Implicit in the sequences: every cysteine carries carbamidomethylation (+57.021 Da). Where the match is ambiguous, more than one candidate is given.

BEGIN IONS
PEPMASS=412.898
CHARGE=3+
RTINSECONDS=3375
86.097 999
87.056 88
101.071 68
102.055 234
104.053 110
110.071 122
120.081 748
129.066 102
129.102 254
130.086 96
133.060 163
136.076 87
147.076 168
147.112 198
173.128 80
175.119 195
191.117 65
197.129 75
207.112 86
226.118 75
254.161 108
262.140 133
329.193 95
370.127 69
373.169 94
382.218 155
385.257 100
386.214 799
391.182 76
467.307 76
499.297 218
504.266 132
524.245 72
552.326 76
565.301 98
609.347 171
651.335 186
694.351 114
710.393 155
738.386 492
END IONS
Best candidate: RPQIGGELGGPR (confidence 99%)
Elemental formula: C52H89N19O16; Cleavages seen: 8 of 11; Order not fixed by the main ion series: R1-P2, I4-G5, G10-P11
Peak identities: immonium L/I 86.10, immonium Q 101.07, immonium E 102.06, y1 175.12, int PQ 226.12, b2 254.16, y3 329.19, b3 382.22, y4 386.21, y5 499.30, b5 552.33, b6 609.35, a7 710.39, b7 738.39

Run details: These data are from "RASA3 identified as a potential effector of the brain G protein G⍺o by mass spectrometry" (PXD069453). The origin of the sample is Mus musculus. Digested with trypsin. What were the spectra measured on? Q Exactive Plus.